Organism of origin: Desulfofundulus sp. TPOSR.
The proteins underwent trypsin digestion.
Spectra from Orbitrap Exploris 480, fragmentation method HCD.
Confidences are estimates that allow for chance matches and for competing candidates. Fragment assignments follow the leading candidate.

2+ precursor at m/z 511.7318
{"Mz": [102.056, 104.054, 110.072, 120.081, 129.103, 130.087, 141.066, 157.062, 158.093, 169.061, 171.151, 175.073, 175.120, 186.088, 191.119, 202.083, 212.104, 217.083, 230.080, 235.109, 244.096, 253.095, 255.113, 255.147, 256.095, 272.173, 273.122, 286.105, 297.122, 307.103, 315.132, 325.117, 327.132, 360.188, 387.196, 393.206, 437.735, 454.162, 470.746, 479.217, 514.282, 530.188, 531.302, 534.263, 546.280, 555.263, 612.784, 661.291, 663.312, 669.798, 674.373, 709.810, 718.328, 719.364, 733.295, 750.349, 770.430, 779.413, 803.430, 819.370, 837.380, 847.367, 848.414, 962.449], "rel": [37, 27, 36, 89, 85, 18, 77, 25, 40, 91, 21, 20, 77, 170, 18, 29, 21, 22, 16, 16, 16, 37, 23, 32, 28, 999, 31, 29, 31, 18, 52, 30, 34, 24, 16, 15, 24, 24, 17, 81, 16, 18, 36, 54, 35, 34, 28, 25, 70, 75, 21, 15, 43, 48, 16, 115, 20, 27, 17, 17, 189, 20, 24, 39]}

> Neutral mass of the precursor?
1021.449 Da, calculated as (m/z − 1.00728) × 2.

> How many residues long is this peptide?
9 amino acid residues.

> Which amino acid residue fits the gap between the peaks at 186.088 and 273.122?
It works out to 87.034, which fits serine (S) (residue mass 87.032).

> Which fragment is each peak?
175.120,y1 +R
272.173,y2 +P
387.196,y3 +D
534.263,y4 +F
663.312,y5 +E
750.349,y6 +S
837.380,y7 +S
186.088,b2 +AN
273.122,b3 +S
255.147,y2-NH3
819.370,y7-H2O
169.061,b2-NH3
255.113,b3-H2O
256.095,b3-NH3
158.093,a2
157.062,int(SS-H2O)
175.073,int(SS)
202.083,int(NS)
217.083,int(SE)
102.056,Imm-E
120.081,Imm-F

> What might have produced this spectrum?
- ANSSEFDPR [high]

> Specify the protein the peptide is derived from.
CTP synthase (pyrG, A0A1M6KBS1, Desulfofundulus thermosubterraneus), residues 401 to 409.